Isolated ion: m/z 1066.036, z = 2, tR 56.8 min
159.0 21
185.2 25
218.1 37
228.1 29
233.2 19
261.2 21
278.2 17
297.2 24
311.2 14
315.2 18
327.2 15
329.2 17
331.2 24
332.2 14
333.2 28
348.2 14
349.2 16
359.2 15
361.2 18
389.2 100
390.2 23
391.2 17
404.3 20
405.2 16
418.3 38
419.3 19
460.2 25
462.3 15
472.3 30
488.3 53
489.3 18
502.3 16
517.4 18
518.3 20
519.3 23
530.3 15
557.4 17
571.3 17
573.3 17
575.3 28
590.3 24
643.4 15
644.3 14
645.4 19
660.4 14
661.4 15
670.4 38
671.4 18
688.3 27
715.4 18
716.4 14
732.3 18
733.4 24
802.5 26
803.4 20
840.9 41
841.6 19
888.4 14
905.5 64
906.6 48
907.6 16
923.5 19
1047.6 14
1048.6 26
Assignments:
359.2,y3 +PSR
472.3,y4 +I
840.9,y15++
645.4,b5
530.3,b4-H2O
Top candidate: WYTPPNVNQAEMIDIPSR 60%
Precursor neutral mass: 2130.057 Da

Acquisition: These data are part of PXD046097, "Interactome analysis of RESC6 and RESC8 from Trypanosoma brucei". Sampled organism(s): Trypanosoma brucei. Sample details: strain: procyclic form 29-13; material: mitochondrial extract; extract: streptavidin pulldown of biotinylated proteins; genotype: RESC8-TurboID, RESC14 RNAi. Protein digestion was performed with trypsin. Spectra were recorded on Orbitrap Fusion Lumos using HCD fragmentation. Fragment tolerance: 0.5 m/z.